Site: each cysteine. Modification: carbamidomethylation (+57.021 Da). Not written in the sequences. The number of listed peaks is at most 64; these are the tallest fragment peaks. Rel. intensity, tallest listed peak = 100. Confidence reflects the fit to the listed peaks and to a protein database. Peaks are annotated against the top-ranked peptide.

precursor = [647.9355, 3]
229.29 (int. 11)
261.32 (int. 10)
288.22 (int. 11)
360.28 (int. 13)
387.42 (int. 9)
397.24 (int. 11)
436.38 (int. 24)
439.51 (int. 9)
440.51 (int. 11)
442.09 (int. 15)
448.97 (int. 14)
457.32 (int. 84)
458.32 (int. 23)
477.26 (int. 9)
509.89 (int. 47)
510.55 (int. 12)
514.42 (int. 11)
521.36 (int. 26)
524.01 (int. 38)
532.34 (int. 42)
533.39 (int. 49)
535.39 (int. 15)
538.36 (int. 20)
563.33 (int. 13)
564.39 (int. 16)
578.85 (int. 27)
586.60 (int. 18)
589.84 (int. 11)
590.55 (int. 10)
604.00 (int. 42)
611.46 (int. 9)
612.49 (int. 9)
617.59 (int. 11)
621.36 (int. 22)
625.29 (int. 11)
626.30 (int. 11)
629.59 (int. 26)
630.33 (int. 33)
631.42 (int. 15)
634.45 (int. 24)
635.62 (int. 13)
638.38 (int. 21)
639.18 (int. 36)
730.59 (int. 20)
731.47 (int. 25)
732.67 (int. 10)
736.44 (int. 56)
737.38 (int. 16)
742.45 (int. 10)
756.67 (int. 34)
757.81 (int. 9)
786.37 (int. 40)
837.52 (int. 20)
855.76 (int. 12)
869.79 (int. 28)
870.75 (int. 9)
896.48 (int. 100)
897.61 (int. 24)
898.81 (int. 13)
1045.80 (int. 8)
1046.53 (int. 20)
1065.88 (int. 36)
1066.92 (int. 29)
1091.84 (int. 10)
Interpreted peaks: {"564.39": "y5", "621.36": "y6", "736.44": "y7", "896.48": "y8", "448.97": "y8²⁺", "578.85": "y10²⁺", "786.37": "b6", "1046.53": "b8", "524.01": "b8²⁺", "604.00": "b9²⁺", "737.38": "y7 M+1", "897.61": "y8 M+1"}
Best hit: MLHEDCPYCDGNGFVK
Est. probability: 0.99
Next best: none
Precursor mass error: -0.4 ppm; Bond coverage: 5 of 15; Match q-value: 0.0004; From protein: Ribonuclease, Rne/Rng family (MXAN_5640, Q1D0P4); Protein positions: 666-681; Organism: Myxococcus xanthus

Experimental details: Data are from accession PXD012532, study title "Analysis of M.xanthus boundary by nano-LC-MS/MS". The sample under study is from Myxococcus xanthus DK 1622. The sample: strain: DK1622; material: colony cells from interaction zone; medium: CTT agar (1.5%); pairing: wild type with wild type (non-boundary); genotype: wild type. Digestion was done with trypsin. Which instrument and fragmentation? LTQ Orbitrap Velos and CID. Fragment tolerance: 0.5 m/z.